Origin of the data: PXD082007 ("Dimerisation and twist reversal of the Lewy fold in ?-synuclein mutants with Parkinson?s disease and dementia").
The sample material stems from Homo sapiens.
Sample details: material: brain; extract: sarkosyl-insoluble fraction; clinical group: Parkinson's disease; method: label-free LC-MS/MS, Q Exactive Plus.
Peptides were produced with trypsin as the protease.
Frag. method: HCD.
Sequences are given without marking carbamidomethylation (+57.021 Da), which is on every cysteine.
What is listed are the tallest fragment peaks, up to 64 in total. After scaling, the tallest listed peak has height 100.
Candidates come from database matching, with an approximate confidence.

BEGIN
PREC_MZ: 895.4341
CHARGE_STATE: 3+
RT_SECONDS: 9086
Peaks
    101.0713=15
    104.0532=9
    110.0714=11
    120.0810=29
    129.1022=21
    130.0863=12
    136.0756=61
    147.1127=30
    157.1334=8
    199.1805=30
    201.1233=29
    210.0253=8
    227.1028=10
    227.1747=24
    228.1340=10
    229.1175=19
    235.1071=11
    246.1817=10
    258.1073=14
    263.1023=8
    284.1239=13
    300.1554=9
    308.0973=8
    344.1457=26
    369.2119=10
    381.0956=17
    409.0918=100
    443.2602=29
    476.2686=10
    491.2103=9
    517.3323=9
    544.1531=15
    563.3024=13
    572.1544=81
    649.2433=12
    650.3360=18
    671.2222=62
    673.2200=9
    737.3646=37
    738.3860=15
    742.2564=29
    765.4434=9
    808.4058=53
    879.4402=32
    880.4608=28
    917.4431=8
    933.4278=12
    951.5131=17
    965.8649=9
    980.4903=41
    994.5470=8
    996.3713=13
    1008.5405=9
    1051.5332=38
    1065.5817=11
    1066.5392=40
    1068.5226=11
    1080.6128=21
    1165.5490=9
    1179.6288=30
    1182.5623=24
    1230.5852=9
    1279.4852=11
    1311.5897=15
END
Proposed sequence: DLDFMQDMPEGLLLDADTFSALVK
Reliability: 0.99
Runners-up: none close
Modified residues: none | Calculated mass: 2683.2761 Da | Precursor error: +1.6 ppm | Explained intensity: 29% | Cleavages seen: 13 of 23 | Organism: Homo sapiens | Residues the ladder does not order: D1-L2, M5-M8, P9-G11, T18-F19, S20-L22
Fragment ions:
101.0713: imm Q
104.0532: imm M
120.0810: imm F
129.1022: y1-H2O
130.0863: y1-NH3
147.1127: y1
201.1233: a2
229.1175: b2
246.1817: y2
284.1239: PEG internal
300.1554: EGL internal
344.1457: b3
476.2686: y9 2+
491.2103: b4
517.3323: y5
765.4434: y7
880.4608: y8
951.5131: y9
996.3713: b8
1066.5392: y10
1179.6288: y11
1279.4852: b11